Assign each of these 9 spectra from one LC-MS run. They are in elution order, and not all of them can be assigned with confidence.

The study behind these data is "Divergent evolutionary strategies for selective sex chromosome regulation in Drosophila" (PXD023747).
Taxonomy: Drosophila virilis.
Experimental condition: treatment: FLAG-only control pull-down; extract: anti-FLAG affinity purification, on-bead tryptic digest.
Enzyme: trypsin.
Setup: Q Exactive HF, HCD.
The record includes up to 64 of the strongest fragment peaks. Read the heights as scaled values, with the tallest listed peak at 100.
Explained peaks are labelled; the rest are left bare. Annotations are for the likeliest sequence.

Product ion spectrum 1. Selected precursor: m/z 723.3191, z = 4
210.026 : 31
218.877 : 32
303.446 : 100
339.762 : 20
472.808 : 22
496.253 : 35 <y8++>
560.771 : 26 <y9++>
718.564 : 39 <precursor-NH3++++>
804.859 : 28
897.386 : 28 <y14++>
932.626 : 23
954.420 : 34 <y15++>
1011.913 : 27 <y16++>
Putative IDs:
1) QATSNLNHDNWDQEDEPEERGTFR with an M+2 precursor | 55%
Neutral mass: 2889.247 Da (M+2 peak)

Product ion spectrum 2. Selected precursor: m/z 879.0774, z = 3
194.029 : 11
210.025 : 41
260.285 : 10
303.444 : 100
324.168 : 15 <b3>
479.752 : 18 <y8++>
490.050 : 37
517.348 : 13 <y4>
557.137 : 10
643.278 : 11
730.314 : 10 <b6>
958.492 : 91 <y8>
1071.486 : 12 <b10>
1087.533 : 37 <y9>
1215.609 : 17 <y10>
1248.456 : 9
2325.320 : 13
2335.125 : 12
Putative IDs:
1) SVHQDYVNGANSFQEPNDDTLKR with an M+1 precursor | 80%
2) SVHQDYVNGAN(+0.98)SFQEPNDDTLKR | 5%
Deamidation and a 13C precursor both add about 1 Da.
Protein: Serine-rich adhesin for platelets (Dvir\GJ22644, B4LZT5); Neutral mass: 2634.210 Da (M+1 peak)

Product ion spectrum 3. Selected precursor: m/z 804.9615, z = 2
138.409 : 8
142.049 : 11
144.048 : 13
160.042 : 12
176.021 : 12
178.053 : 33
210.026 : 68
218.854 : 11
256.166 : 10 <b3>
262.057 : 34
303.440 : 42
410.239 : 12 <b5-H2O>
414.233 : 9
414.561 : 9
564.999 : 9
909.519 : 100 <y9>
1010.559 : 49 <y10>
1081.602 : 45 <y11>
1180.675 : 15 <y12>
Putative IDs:
1) IAATAVATPPPTIAASR with an M+1 precursor | 90%
Formula: C71H122N20O22; Intensity explained: 46%; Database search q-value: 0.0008; Protein: Uncharacterized protein, isoform A (Dvir\GJ15239, B4MCY7); Neutral mass: 1607.908 Da (M+1 peak)

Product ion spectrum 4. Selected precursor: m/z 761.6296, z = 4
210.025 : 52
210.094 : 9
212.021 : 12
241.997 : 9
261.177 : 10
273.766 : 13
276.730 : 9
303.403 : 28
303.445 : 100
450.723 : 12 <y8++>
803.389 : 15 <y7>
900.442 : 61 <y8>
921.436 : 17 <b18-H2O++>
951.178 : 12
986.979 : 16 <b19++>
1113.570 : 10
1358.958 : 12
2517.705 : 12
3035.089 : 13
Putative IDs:
1) SRGSSVITSDLETSQHSSLVAPPSDIESR with an M+1 precursor | 60%
Neutral mass: 3042.489 Da (M+1 peak)

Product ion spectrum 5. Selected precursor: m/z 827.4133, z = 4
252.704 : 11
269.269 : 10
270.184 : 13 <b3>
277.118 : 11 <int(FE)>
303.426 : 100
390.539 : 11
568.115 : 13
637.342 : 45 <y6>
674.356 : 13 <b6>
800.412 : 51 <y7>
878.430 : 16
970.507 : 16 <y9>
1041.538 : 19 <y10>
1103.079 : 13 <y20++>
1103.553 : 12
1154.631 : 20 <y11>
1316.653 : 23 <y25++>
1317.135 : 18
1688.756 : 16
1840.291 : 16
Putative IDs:
1) LGVFEQPDGSAYMEQGNTKVLAAVYGPHQAK with an M+1 precursor | 85%
Formula: C147H225N39O46S; Intensity explained: 50%; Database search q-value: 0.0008; Protein: Uncharacterized protein (Dvir\GJ18275, B4M9A1); Neutral mass: 3305.624 Da (M+1 peak)

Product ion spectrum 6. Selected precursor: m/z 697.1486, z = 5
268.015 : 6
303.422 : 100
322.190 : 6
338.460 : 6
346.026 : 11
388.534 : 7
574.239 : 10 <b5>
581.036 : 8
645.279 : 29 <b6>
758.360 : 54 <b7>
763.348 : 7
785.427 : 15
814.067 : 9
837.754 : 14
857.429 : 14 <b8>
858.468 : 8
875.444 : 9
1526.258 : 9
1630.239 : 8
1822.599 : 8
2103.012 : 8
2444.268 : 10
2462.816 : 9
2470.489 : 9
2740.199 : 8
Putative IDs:
1) RMDNGALVLASPEIRFQ(+0.98)VDSETHEPLEVEAK | 35%
2) RMDNGALVLASPEIRFQVDSETHEPLEVEAK with an M+1 precursor | 25%
Deamidation and a 13C precursor both add about 1 Da.
Neutral mass: 3480.707 Da

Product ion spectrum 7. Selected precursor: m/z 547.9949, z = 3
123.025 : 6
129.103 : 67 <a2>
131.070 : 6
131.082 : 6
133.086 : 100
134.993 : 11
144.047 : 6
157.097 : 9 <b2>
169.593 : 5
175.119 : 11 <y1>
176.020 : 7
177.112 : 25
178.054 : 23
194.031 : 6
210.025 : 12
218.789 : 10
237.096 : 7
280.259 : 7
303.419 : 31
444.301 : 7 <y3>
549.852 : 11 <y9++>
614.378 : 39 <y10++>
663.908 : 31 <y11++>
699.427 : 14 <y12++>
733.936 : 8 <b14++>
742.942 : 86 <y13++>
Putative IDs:
1) GVSAVESILILDRLR with an M+1 precursor | 99%
Formula: C72H129N21O22; Intensity explained: 52%; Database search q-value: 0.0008; Protein: Uncharacterized protein, isoform C (Dvir\GJ19868, B4LP34); Neutral mass: 1640.963 Da (M+1 peak)

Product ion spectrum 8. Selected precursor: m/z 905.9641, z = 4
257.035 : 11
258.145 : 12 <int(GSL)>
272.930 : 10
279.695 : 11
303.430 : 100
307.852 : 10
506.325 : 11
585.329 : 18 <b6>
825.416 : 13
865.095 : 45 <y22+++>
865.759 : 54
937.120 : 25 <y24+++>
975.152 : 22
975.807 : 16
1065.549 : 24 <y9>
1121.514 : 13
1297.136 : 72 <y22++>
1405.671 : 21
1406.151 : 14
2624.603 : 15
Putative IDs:
1) IDVGSLLITDPNDFDDRQLANNKEEYLAALTR with an M+1 precursor | 60%
Neutral mass: 3619.827 Da (M+1 peak)

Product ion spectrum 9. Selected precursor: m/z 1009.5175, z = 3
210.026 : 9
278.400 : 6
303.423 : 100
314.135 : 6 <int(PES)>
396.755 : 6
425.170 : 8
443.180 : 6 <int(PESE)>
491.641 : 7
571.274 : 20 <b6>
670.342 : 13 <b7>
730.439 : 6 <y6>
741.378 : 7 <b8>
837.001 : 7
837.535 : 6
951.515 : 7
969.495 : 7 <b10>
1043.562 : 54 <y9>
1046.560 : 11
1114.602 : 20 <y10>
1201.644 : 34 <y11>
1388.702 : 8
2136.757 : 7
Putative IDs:
1) AVDGDIVAVELLPESEWSAPSEIVLEEK with an M+2 precursor | 90%
Formula: C135H214N30O48; Intensity explained: 49%; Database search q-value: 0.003; Protein: Exosome complex exonuclease RRP44 (Dvir\GJ23805, B4LXN5); Neutral mass: 3025.531 Da (M+2 peak)